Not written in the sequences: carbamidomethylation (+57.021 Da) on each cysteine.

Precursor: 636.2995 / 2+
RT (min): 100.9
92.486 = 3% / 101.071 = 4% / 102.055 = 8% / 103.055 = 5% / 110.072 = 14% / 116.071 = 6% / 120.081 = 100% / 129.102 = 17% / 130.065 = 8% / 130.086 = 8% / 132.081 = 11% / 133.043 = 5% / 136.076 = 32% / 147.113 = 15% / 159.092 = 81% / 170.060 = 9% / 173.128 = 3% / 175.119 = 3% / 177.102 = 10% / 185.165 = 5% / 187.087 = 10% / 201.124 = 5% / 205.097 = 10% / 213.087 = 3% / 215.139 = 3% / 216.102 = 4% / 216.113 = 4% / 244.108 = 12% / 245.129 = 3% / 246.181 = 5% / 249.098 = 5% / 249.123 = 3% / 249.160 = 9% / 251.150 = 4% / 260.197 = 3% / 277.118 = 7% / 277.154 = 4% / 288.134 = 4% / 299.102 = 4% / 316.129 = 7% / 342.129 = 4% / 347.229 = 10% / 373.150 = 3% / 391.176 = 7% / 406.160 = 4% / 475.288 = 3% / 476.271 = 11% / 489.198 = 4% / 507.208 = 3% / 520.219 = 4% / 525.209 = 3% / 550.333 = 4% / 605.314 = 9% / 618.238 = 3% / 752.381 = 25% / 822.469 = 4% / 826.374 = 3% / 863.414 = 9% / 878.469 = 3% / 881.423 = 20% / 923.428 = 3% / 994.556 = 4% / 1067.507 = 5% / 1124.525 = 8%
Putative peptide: FGWEFEETVK
Confidence: high, 99%
Modified residues: none
Formula: C61H82N12O18
Calculated mass: 1270.5870 Da
Precursor mass error: -2.0 ppm
Backbone bonds with an ion: 9 of 9
Precursor neutral mass: 1270.584 Da
Order not shown by the fragments: none
Peak labels:
92.486 = 3% [unassigned] / 101.071 = 4% [unassigned] / 102.055 = 8% [immonium E] / 103.055 = 5% [unassigned] / 110.072 = 14% [unassigned] / 116.071 = 6% [unassigned] / 120.081 = 100% [immonium F] / 129.102 = 17% [y1-18] / 130.065 = 8% [unassigned] / 130.086 = 8% [y1-17] / 132.081 = 11% [unassigned] / 133.043 = 5% [unassigned] / 136.076 = 32% [unassigned] / 147.113 = 15% [y1] / 159.092 = 81% [immonium W] / 170.060 = 9% [unassigned] / 173.128 = 3% [internal-TV-28] / 175.119 = 3% [unassigned] / 177.102 = 10% [a2] / 185.165 = 5% [unassigned] / 187.087 = 10% [b2-18] / 201.124 = 5% [internal-TV] / 205.097 = 10% [b2] / 213.087 = 3% [unassigned] / 215.139 = 3% [unassigned] / 216.102 = 4% [unassigned] / 216.113 = 4% [internal-GW-28] / 244.108 = 12% [internal-GW] / 245.129 = 3% [unassigned] / 246.181 = 5% [y2] / 249.098 = 5% [unassigned] / 249.123 = 3% [internal-EF-28] / 249.160 = 9% [unassigned] / 251.150 = 4% [unassigned] / 260.197 = 3% [unassigned] / 277.118 = 7% [internal-EF] / 277.154 = 4% [unassigned] / 288.134 = 4% [internal-WE-28] / 299.102 = 4% [unassigned] / 316.129 = 7% [internal-WE] / 342.129 = 4% [unassigned] / 347.229 = 10% [y3] / 373.150 = 3% [internal-GWE] / 391.176 = 7% [b3] / 406.160 = 4% [internal-EFE] / 475.288 = 3% [unassigned] / 476.271 = 11% [y4] / 489.198 = 4% [unassigned] / 507.208 = 3% [internal-FEET] / 520.219 = 4% [b4] / 525.209 = 3% [unassigned] / 550.333 = 4% [unassigned] / 605.314 = 9% [y5] / 618.238 = 3% [unassigned] / 752.381 = 25% [y6] / 822.469 = 4% [unassigned] / 826.374 = 3% [unassigned] / 863.414 = 9% [y7-18] / 878.469 = 3% [unassigned] / 881.423 = 20% [y7] / 923.428 = 3% [unassigned] / 994.556 = 4% [unassigned] / 1067.507 = 5% [y8] / 1124.525 = 8% [y9]

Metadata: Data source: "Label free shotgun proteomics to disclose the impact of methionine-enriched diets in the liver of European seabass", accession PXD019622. The sample analysed here came from Dicentrarchus labrax. Cleavage enzyme: trypsin. MS/MS acquired on Q Exactive.